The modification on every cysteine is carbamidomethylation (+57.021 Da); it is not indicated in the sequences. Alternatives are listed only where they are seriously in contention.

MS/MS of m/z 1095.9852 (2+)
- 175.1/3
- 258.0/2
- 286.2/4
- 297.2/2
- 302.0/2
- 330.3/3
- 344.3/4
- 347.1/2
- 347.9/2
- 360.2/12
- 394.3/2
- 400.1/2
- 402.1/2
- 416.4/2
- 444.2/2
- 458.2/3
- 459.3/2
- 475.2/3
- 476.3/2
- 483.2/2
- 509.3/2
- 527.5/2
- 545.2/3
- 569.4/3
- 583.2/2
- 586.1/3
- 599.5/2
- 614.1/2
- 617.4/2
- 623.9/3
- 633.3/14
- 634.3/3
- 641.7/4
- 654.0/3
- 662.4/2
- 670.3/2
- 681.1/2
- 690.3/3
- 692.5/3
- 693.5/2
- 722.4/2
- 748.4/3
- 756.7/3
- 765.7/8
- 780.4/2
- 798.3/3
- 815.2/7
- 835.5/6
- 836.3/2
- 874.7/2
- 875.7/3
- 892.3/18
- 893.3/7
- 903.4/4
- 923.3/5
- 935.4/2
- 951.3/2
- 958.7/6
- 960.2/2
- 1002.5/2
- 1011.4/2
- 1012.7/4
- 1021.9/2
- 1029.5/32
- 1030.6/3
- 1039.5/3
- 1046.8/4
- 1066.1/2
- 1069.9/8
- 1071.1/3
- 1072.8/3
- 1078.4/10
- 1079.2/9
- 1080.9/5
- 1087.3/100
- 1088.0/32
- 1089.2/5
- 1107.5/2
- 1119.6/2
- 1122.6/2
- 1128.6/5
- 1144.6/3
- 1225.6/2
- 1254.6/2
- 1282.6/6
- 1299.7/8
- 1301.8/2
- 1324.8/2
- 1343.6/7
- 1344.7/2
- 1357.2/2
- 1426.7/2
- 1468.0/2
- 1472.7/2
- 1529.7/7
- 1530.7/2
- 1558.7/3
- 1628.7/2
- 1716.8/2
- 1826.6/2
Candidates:
* QFAESVGENTVHGSDSADNAR: near certain
Modifications: none
Elemental formula: C88H135N29O37
Precursor mass error: -0.7 ppm
Species: Methylorubrum extorquens
Measured neutral mass: 2189.956 Da
Residues the ladder does not order: Q1-F2, A3-V6, N9-T10, S16-A17, N19-A20
Annotation:
y1+ 175.1
b3-NH3+ 330.3
y3+ 360.2
y4+ 475.2
y6+ 633.3
y6+ iso1 634.3
y7+ 748.4
y15++ 765.7
y8+ 835.5
y9+ 892.3
y9+ iso1 893.3
y19++ 958.7
y10+ 1029.5
y10+ iso1 1030.6
precursor-H2O++ 1087.3
y11+ 1128.6
b11-H2O+ 1144.6
b12-NH3+ 1282.6
b12+ 1299.7
y13+ 1343.6
y13+ iso1 1344.7
y14+ 1472.7
y15+ 1529.7
b15+ 1558.7

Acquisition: The material is from Methylorubrum extorquens PA1. Recorded for this sample: strain: PA1; material: bacterial cells. Enzymatic digestion was performed using trypsin. Spectra from Orbitrap Fusion, fragmentation method HCD. Fragments were measured at unit resolution, so match them within 0.5 m/z.